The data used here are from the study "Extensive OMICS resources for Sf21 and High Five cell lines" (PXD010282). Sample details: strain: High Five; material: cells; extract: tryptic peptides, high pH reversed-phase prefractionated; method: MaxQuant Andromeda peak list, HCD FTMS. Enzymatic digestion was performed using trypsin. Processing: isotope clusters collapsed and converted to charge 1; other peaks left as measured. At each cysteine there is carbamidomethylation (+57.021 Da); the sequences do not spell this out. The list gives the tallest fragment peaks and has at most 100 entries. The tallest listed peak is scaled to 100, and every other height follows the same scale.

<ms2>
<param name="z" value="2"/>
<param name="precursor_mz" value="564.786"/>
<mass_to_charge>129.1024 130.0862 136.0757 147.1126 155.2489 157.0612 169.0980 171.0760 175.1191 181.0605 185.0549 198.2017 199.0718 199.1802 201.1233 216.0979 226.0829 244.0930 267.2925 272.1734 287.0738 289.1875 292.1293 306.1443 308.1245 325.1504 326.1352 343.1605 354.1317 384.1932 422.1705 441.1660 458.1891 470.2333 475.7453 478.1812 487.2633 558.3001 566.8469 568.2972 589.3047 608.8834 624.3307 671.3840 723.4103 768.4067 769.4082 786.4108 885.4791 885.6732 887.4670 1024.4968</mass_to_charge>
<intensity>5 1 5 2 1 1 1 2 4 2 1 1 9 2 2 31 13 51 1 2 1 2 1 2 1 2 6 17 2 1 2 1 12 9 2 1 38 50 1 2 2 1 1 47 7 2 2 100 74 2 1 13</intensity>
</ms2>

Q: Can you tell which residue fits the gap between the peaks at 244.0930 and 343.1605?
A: The gap equals 99.0675 and corresponds to valine (V), which has a residue mass of 99.0684.

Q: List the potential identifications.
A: {"NEVDIAPNTR": "99%"}

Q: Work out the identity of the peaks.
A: y1 175.1191, y4 487.2633, y5 558.3001, y6 671.3840, y7 786.4108, y8 885.4791, b2 244.0930, b3 343.1605, b4 458.1891, y4-NH3 470.2333, y7-H2O 768.4067, b2-H2O 226.0829, b3-H2O 325.1504, b3-NH3 326.1352, b4-NH3 441.1660, a2 216.0979, internal-AP 169.0980

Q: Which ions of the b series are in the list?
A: b2, b3 and b4.

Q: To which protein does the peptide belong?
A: Serine/threonine-protein kinase receptor (LOC118271954, A0A9R0D8F9, Spodoptera frugiperda), residues 338 to 347; it is shared, with other genes numbering 2.